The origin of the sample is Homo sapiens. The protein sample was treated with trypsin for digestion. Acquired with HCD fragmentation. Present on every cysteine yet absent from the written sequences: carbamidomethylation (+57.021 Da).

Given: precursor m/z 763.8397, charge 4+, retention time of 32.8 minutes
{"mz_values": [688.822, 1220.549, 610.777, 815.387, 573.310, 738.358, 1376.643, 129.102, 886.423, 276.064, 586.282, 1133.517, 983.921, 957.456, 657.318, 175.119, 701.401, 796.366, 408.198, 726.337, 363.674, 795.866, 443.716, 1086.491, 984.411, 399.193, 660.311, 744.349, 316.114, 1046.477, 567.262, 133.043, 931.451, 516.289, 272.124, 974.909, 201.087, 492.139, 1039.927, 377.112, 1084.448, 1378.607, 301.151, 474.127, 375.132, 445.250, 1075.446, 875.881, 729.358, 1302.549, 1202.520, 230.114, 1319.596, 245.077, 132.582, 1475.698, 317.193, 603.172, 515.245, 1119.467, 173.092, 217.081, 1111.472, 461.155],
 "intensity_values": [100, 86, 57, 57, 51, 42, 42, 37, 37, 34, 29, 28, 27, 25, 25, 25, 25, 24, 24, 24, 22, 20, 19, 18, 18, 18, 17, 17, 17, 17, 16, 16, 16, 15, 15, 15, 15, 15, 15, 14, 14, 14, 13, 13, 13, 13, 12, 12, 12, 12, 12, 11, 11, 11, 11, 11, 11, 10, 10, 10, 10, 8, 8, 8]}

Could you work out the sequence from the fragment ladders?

The neutral mass is 3051.330 Da for the 4+ precursor at m/z 763.8397.

Take water plus a proton (19.018) as the start and read the y series from the C-terminus:
y1 175.119: +156.101 = R
y3 317.193: +142.074 = perhaps A + A
y4 445.250: +128.057 = Q
y5 516.289: +71.039 = A
y6 573.310: +57.021 = G
y7 701.401: +128.091 = K
y9 931.451: +230.050 = perhaps D + D
y10 1046.477: +115.026 = D
y11 1133.517: +87.040 = S
y12 1220.549: +87.032 = S
y? 1376.643: +156.094 = tentatively R, or G + V, order unknown
y? 1475.698: +99.055 = V
From the last y ion to the intact peptide (MH+): 1576.64 = an unread stretch

In the b series, reading runs from the N-terminus and begins at a proton (1.007):
b? 515.245: +514.238 = an unread stretch
b? 586.282: +71.037 = A
b? 657.318: +71.036 = A
b? 744.349: +87.031 = S
b? 815.387: +71.038 = A
b? 886.423: +71.036 = A
b? 957.456: +71.033 = A
b? 1086.491: +129.035 = E

b 1086.491 plus y 1475.698 differs from the neutral mass plus two protons by 491.16 = an unread stretch

Combined: [514.238]AASAAAE[491.16]V[156.094]SSD[230.050]KGAQ[142.074]R. These steps give only the mass of each gap.

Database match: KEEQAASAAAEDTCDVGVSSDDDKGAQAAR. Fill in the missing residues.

The gap of 514.238 is KEEQ, calculated 514.239.
The gap of 491.16 is DTC[Carbamidomethyl]D, calculated 491.132.
The gap of 156.094 is GV, calculated 156.090.
The gap of 230.050 is DD, calculated 230.054.
The gap of 142.074 is AA, calculated 142.074.
Its calculated mass is 3051.332 Da, and the precursor gives 3051.330.

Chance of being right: 99%
Peak annotations: 133.043 (immonium C(cam)) | 173.092 (AE-CO internal) | 175.119 (y1) | 201.087 (AE internal) | 217.081 (DT internal) | 230.114 (AAS internal) | 245.077 (ED internal) | 272.124 (AAE internal) | 276.064 (CD internal) | 301.151 (DKG internal) | 316.114 (AED internal) | 317.193 (y3) | 363.674 (b7-H2O(2+)) | 375.132 (CDV internal) | 377.112 (DTC internal) | 399.193 (b8-H2O(2+)) | 408.198 (b8(2+)) | 443.716 (b9(2+)) | 445.250 (y4) | 492.139 (DTCD internal) | 515.245 (b4) | 516.289 (y5) | 567.262 (y11(2+)) | 573.310 (y6) | 586.282 (b5) | 610.777 (y12(2+)) | 657.318 (b6) | 660.311 (y13(2+)) | 688.822 (y14(2+)) | 701.401 (y7) | 726.337 (b7-H2O) | 729.358 (y15-H2O(2+)) | 738.358 (y15(2+)) | 744.349 (b7) | 795.866 (y16(2+)) | 796.366 (y16(2+) M+1) | 815.387 (b8) | 875.881 (y17(2+)) | 886.423 (b9) | 931.451 (y9) | 957.456 (b10) | 974.909 (y19-H2O(2+)) | 983.921 (y19(2+)) | 1039.927 (y20-NH3(2+)) | 1046.477 (y10) | 1075.446 (y21-NH3(2+)) | 1086.491 (b11) | 1119.467 (y22(2+)) | 1133.517 (y11) | 1220.549 (y12) | 1376.643 (y14) | 1475.698 (y15)